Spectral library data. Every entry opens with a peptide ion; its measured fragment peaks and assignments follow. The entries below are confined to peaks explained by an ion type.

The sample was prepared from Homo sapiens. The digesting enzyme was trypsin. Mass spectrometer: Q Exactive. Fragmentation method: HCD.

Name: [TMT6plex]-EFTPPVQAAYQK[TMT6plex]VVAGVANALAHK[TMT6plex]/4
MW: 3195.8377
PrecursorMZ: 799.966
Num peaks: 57
120.08 88 immonium F
136.08 96 immonium Y
186.09 79 int(AN)
200.10 48 int(QA)
228.13 53 int(VQ)
230.17 631 cleaved tag
257.12 70 int(ANA)
257.17 432 y2^2+
271.14 55 int(QAA)
292.69 150 y3^2+
294.18 43 int(PPV)
325.19 64 int(PVQ)
331.22 45 a1
349.23 69 y4^2+
359.21 144 b1
376.28 826 y1
422.24 151 int(PPVQ)
441.77 41 y6^2+
478.29 51 a2
486.32 58 int(QK[TMT6plex])
506.28 240 b2
513.34 784 y2
579.33 100 a3
584.37 619 y3
589.32 247 b3-H2O
607.33 999 b3
649.39 88 int(YQK[TMT6plex])
684.46 56 int(QK[TMT6plex]VV)
686.37 44 b4-H2O
697.46 259 y4
720.42 52 int(AYQK[TMT6plex])
748.46 56 int(YQK[TMT6plex]V)
768.50 91 y5
864.18 61 y21^3+
868.55 42 y13^2+
872.51 67 a6
882.54 98 y6
900.50 297 b6
910.02 156 b12^2+
953.58 114 y7
959.55 168 b13^2+
1009.08 138 b14^2+
1014.11 48 y15^2+
1028.57 92 b7
1044.60 101 b15^2+
1049.63 61 y16^2+
1073.11 197 b16^2+
1099.60 67 b8
1109.66 59 y9
1122.64 97 b17^2+
1158.17 52 b18^2+
1170.63 69 b9
1180.70 94 y10
1215.19 50 b19^2+
1215.68 95 b19^2+ iso1
1279.77 55 y11
1333.69 41 b10
Assignment confidence: 99%